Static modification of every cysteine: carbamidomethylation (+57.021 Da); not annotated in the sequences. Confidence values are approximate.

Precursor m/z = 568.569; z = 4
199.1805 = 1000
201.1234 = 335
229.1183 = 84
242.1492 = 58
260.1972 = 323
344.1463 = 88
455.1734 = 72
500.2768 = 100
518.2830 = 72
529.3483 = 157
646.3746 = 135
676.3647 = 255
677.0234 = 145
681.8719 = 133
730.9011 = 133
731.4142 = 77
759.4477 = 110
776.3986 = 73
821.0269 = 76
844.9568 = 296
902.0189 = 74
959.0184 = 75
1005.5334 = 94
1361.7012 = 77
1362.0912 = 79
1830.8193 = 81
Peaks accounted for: a2 199.1805; internal-DI-CO 201.1234; internal-DI 229.1183; internal-LQ 242.1492; y2 260.1972; internal-DID 344.1463; y4-H2O 500.2768; y4 518.2830; y5 646.3746; y12^2 730.9011; y6 759.4477; y14^2 844.9568; y16^2 959.0184; y8 1005.5334
Best hit: LLQDIDLVKEVDMLKEELK
ID confidence: fairly high
Modifications: none | Elemental formula: C101H175N23O33S | Calculated mass: 2270.2443 Da | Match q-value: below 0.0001 | From protein: DNA-directed RNA polymerase subunit beta' (rpoC, P37871) | Location: 178-196 | Precursor neutral mass: 2270.247 Da

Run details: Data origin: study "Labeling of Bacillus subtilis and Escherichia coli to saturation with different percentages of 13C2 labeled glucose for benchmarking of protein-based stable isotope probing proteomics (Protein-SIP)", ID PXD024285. Species in the dataset: Escherichia coli and Bacillus subtilis subsp. subtilis 6051-HGW. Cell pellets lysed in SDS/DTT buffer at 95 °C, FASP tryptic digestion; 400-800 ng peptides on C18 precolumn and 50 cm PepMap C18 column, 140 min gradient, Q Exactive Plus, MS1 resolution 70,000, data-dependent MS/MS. Conditions of this sample: strain: ATCC 6051; material: cells; medium: Bacillus minimal medium with glucose; treatment: glucose-2-13C labeling; dose: 0% 13C2 glucose (natural abundance). The proteins had been digested by trypsin. Instrument used: Q Exactive Plus. Fragmentation used: HCD.